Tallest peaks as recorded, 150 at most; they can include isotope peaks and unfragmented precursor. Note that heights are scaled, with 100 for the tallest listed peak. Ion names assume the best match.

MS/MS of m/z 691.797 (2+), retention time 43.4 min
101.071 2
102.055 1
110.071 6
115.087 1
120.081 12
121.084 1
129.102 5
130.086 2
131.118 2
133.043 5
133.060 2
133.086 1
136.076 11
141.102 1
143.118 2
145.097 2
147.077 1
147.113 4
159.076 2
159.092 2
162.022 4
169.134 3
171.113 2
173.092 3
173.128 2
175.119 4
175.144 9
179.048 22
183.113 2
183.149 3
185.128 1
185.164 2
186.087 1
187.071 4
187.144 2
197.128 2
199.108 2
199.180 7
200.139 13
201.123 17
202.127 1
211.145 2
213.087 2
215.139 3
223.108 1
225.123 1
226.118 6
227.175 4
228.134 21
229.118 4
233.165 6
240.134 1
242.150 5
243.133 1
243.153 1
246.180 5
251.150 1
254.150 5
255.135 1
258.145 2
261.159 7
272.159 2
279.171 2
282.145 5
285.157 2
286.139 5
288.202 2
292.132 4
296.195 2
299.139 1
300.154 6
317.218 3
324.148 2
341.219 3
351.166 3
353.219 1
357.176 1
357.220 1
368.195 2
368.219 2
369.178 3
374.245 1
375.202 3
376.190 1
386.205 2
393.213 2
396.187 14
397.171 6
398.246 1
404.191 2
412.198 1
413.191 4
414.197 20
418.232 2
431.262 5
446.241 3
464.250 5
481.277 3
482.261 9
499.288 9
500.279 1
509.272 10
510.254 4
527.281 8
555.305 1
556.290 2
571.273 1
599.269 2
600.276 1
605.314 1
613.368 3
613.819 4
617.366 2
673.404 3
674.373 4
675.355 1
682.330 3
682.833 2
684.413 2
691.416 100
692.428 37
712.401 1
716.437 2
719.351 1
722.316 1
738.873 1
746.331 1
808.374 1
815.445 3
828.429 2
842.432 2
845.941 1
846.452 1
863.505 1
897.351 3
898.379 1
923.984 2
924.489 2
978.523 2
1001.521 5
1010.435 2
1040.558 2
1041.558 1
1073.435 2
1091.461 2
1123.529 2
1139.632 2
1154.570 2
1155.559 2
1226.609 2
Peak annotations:
179.048	y1
292.132	y2
413.191	b3
599.269	b4
746.331	b5
1091.461	b8
1073.435	b8-H2O
571.273	a4
101.071	Q immonium
102.055	E immonium
110.071	H immonium
120.081	F immonium
133.043	C(cam) immonium
159.092	W immonium
121.084	F immonium isotope
600.276	b4 isotope
Rank 1: FQHWFEDTLC[+57.0215]
Probability: 90%
Alternatives: none
Molecular formula: C64H83N15O18S
Cleavages seen: 5 of 9

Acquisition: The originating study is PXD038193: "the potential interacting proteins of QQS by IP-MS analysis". Origin (species): Arabidopsis thaliana. Anthers at flower stages 12-15 were collected; proteins were immunoprecipitated via the FLAG or GFP tag and analysed by LC-MS/MS on an LTQ instrument. Conditions of this sample: material: anthers; time: flower stage 12-15; genotype: QQS overexpression (35S:QQS-Flag); extract: anti-FLAG immunoprecipitation. Cleaved with trypsin. Instrument used: LTQ. Fragmentation used: HCD.